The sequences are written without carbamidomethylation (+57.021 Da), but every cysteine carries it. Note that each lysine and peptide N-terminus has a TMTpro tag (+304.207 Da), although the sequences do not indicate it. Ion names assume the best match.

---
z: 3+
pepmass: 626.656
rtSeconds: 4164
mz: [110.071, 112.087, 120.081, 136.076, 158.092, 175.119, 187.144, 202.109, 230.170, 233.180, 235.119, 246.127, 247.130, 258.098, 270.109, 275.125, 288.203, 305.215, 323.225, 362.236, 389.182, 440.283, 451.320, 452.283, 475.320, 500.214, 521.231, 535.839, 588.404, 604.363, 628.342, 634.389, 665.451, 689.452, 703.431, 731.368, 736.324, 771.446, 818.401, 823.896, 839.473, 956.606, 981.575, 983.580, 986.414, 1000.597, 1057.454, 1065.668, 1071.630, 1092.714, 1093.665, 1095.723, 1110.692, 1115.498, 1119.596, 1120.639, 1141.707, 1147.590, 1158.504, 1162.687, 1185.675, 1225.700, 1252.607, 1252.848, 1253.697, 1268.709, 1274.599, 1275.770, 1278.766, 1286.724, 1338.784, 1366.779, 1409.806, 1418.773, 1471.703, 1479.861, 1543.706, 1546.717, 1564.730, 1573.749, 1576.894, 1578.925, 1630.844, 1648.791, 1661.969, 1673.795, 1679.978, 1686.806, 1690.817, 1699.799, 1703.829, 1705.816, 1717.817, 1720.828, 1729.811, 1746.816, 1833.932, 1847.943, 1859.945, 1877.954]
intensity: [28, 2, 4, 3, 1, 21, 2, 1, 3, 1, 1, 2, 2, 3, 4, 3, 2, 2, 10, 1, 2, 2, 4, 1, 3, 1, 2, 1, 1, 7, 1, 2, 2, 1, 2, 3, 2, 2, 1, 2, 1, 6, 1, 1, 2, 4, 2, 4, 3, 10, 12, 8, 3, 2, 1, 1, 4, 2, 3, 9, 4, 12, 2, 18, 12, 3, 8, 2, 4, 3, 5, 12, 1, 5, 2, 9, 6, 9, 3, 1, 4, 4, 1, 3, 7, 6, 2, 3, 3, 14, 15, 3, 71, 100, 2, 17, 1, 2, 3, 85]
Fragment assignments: none made
Candidate: none found
Measured neutral mass: 1876.946 Da

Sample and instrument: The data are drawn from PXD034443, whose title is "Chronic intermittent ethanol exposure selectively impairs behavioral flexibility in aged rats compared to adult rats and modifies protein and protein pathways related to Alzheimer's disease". The biological material was derived from Rattus norvegicus. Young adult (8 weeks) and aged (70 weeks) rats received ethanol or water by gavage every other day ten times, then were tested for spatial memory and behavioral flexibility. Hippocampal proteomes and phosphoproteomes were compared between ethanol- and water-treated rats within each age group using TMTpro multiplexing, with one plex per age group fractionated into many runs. Digest: trypsin. Measured on Q Exactive HF.